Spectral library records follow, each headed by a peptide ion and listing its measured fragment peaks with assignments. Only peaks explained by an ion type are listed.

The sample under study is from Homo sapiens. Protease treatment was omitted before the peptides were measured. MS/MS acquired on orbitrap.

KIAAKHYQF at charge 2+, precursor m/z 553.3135
84.044 7 imm. Q-17
84.082 100 imm. K-17
86.097 26 imm. L/I
101.072 4 imm. Q
101.108 10 a1
110.072 29 imm. H
120.081 7 imm. F
136.076 20 imm. Y
166.086 3 y1
214.192 3 a2
224.176 4 b2-18
225.160 4 b2-17
242.187 7 b2
276.136 14 y2-18
277.118 7 y2-17
294.146 3 y2
457.210 4 y3
500.260 12 int AKHY
512.355 3 b5
544.315 7 p-18(2+)
544.795 12 p-17(2+)
594.268 27 y4
631.405 5 b6-18
722.366 6 y5
793.401 6 y6
812.470 6 b7
847.410 3 y7-17
864.439 81 y7
923.514 12 b8-17
940.538 14 b8
977.526 20 y8
Estimated probability: 99%

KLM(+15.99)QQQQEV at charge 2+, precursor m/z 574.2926
84.044 60 imm. E-18
84.081 71 imm. K-17
86.097 15 imm. L/I
101.072 63 imm. Q
101.108 10 a1
102.056 34 imm. E
118.087 62 y1
229.119 99 y2-18
242.186 19 b2
247.130 7 y2
325.223 14 b3-64
357.175 21 y3-18
371.215 8 b3-18
378.688 15 b6-17(2+)
385.182 10 int QQQ
389.224 55 b3
451.233 7 b7(2+)
500.252 20 b4-17
517.278 25 b4
628.309 28 b5-17
645.338 100 b5
756.363 25 b6-17
773.401 93 b6
837.461 7 b7-64
884.427 8 b7-17
901.449 32 b7
Estimated probability: 99%

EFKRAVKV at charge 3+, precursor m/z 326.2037
72.081 100 imm. V
84.045 7 imm. E-18
84.081 28 imm. K-17
102.056 6 a1
112.088 2 imm. R-17
118.087 15 y1
120.081 11 imm. F
246.183 4 y2
249.124 3 a2
272.156 3 b4-18(2+)
283.189 4 y7(3+)
286.698 7 y5(2+)
342.233 2 y6-17(2+)
366.211 2 b6(2+)
424.281 2 y7(2+)
455.309 4 int KRAV
543.306 5 b4-18
614.343 12 b5-18
700.488 10 y6
713.413 33 b6-18
731.419 7 b6
841.507 31 b7-18
842.491 5 b7-17
859.517 72 b7
Estimated probability: 99%

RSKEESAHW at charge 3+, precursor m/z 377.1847
84.045 10 imm. E-18
84.082 10 imm. K-17
102.056 12 imm. E
110.072 51 imm. H
112.088 3 imm. R-17
159.092 45 imm. W
205.097 14 y1
242.138 8 b4-18(2+)
244.141 9 b2
251.142 9 b4(2+)
296.137 5 int SAH
324.146 1 y2-18
342.155 13 y2
355.205 6 b3-17
359.181 5 b6(2+)
372.237 10 b3
425.179 3 int ESAH
483.266 4 b4-18
500.225 8 y4
611.253 4 y5-18
629.271 5 y5
760.401 12 a7
788.393 12 b7
897.455 100 a8
907.439 9 b8-18
925.450 45 b8
1129.545 63 p
Estimated probability: 99%

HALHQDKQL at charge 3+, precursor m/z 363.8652
84.045 19 imm. Q-17
84.081 38 imm. K-17
86.097 64 imm. L/I
101.072 22 imm. Q
110.072 100 imm. H
132.102 16 y1
181.109 10 a2
209.104 30 b2
230.127 14 b4(2+)
242.149 6 y2-18
243.134 5 y2-17
251.149 3 int LH
266.125 2 int HQ
294.156 5 b5(2+)
304.178 20 b3-18
322.188 23 b3
372.188 5 int QDK
381.151 2 int HQD
431.250 58 a4
459.246 14 b4
500.245 2 int QDKQ
613.327 3 y5-18
702.333 46 b6
813.400 8 b7-17
830.426 30 b7
Estimated probability: 99%

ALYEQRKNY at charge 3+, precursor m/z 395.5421
84.082 13 imm. K-17
86.097 71 imm. L/I
87.056 3 imm. N
101.071 2 imm. Q
136.076 71 imm. Y
157.134 70 a2
182.081 6 y1
185.129 11 b2
249.160 9 int LY-28
265.119 19 int YE-28
277.156 1 int LY
279.097 2 y2-17
293.114 7 int YE
296.124 3 y2
346.182 3 y5-17(2+)
354.694 6 y5(2+)
410.706 4 y6-17(2+)
413.263 3 int QRK
491.742 2 y7-18(2+)
577.274 3 int YEQR
580.315 5 y4
691.358 7 y5-17
708.382 31 y5
819.411 45 y6-18
820.400 11 y6-17
837.424 71 y6
983.457 16 y7-17
1000.485 100 y7
1113.569 18 y8
Estimated probability: 99%